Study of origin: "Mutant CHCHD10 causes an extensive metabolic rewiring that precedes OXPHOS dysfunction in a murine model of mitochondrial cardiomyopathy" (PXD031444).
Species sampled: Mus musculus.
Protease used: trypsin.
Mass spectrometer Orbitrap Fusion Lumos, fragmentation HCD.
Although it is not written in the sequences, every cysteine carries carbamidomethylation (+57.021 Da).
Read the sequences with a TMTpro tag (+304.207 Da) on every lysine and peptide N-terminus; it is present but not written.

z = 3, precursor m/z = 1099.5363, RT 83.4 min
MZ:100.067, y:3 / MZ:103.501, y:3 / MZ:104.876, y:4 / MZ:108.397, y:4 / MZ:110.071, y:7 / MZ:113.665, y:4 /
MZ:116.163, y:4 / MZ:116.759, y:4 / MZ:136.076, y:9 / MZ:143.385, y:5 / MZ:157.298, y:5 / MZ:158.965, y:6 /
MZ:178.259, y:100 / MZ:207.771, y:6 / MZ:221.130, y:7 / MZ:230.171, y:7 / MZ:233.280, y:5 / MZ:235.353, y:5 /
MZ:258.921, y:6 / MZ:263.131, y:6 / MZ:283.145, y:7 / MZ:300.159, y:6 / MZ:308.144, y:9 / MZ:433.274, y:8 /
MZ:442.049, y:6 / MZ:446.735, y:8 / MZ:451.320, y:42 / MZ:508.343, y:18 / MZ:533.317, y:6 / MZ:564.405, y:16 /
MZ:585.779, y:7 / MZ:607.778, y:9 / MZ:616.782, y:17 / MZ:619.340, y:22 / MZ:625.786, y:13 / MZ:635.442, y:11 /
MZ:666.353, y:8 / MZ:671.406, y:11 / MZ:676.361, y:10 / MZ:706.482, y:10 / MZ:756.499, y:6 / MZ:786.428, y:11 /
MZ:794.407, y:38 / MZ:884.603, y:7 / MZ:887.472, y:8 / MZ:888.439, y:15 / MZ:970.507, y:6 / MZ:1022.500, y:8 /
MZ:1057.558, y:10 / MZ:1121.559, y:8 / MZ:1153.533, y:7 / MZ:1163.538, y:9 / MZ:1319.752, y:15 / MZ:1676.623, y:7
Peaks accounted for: [(451.320, "y1 +K"), (508.343, "y2 +G"), (671.406, "y3 +Y"), (433.274, "b1 +Q"), (619.340, "b3 +AD"), (676.361, "b4 +G"), (888.439, "b6 +PD"), (1163.538, "b8 +M(ox)Q"), (136.076, "immonium Y")]
Plausible peptides:
* QADGPDM(ox)QSLFTQYFQSMTEYGK (0.90)
Modifications: oxidation on M7; Molecular formula: C133[13C]14H220N30[15N]4O47S2; Calculated monoisotopic mass: 3295.5663 Da; Error: +6.3 ppm; Matched intensity: 24%; Bonds covered: 8 of 22; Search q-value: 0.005; Species: Mus musculus; Precursor neutral mass: 3295.587 Da